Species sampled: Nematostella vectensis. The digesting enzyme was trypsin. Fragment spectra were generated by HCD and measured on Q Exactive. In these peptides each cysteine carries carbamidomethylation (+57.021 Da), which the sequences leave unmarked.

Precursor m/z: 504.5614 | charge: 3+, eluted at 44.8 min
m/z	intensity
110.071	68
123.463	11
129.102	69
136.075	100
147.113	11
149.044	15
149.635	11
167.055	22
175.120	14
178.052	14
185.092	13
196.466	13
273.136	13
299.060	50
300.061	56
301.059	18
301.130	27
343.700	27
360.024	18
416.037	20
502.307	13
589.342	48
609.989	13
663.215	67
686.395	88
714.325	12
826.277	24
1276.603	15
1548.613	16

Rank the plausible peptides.
* HYCSDYPSQAKR (99%)

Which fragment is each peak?
| m/z | ion |
|---|---|
| 175.120 | y1 |
| 502.307 | y4 |
| 589.342 | y5 |
| 686.395 | y6 |
| 343.700 | y6^2 |
| 301.130 | b2 |
| 663.215 | b5 |
| 826.277 | b6 |
| 273.136 | a2 |
| 185.092 | int PS |
| 110.071 | immonium H |
| 136.075 | immonium Y |

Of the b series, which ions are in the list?
b2, b5 and b6.

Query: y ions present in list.
y1, y4, y5 and y6.

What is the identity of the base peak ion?
The identity of the m/z 136.075 peak is immonium Y: the immonium ion of tyrosine.